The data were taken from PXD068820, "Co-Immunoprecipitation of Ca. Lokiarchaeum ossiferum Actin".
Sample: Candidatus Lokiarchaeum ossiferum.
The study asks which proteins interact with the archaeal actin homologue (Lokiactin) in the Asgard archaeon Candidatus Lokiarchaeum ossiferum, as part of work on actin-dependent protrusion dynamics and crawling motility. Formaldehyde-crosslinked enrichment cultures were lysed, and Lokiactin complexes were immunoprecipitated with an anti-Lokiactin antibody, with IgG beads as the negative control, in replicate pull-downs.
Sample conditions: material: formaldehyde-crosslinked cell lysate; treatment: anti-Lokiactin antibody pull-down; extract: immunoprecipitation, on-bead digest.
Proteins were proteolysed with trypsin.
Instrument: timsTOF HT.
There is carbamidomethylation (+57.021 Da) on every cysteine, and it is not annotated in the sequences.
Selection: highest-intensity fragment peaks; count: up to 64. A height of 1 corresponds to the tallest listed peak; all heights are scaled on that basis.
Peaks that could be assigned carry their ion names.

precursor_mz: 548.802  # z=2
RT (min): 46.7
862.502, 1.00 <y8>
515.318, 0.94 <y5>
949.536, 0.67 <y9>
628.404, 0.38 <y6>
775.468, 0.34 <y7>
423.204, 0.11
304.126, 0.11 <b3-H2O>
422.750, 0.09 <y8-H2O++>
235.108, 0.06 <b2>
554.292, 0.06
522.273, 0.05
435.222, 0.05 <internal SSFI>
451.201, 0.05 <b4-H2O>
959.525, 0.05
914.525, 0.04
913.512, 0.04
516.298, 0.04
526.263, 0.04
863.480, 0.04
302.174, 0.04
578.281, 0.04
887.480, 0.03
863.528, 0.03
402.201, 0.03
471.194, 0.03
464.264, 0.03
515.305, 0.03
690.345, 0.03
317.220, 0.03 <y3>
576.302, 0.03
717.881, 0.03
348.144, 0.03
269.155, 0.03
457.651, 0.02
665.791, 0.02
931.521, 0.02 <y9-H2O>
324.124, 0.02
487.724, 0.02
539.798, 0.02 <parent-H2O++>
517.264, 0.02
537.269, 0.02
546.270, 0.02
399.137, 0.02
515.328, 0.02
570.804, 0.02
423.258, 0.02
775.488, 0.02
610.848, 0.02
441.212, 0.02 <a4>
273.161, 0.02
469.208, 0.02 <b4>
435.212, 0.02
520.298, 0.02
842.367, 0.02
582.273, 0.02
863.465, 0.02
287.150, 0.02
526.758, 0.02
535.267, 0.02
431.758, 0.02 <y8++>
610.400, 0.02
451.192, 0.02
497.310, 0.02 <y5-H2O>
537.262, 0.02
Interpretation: FSSFIPTGIK
How sure: 99%
PTMs: none
Protein match: Tubulin-like protein CetZ (NEF87_000709, A0ABY6HLN9)
Position in protein: 338-347
Organism: Candidatus Lokiarchaeum